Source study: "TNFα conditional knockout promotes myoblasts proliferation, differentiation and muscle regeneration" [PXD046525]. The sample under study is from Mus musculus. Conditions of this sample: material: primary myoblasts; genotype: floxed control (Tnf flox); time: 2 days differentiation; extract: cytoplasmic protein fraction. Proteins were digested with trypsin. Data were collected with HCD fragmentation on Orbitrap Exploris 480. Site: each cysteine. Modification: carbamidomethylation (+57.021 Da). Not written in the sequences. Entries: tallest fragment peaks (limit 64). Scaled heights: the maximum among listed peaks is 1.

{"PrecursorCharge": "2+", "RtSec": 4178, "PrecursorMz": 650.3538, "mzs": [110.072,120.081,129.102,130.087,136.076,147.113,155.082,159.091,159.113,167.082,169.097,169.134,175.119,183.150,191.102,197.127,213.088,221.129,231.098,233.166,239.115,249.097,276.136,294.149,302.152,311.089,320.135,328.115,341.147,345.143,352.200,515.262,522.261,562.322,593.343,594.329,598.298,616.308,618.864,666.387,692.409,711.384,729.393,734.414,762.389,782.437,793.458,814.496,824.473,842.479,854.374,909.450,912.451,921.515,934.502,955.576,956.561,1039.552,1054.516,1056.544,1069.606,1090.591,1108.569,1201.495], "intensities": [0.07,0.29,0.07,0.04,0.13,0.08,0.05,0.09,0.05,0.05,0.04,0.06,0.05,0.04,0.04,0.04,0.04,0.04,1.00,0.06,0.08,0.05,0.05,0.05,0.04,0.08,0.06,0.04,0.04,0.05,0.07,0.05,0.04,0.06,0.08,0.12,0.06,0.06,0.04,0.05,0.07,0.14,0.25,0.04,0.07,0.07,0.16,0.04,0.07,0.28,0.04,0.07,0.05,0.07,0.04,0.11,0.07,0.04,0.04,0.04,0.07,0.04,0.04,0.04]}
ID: THLYTLILNPD (near certain, 99%)
Modified residues: none; Calculated monoisotopic mass: 1298.6871 Da; Precursor error: +4.6 ppm; Intensity explained: 48%; Bond coverage: 8 of 10; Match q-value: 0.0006; Source protein: Calnexin (Canx, P35564); Protein's organism: Mus musculus
Labelled peaks: imm(H) (110.072), imm(Y) (136.076), y2-18 (213.088), y2 (231.098), b2 (239.115), y3-17 (328.115), y3 (345.143), b3 (352.200), b4 (515.262), b5-18 (598.298), b5 (616.308), y6-18 (666.387), b6-18 (711.384), b6 (729.393), b7-18 (824.473), b7 (842.479), b8 (955.576), b9 (1069.606)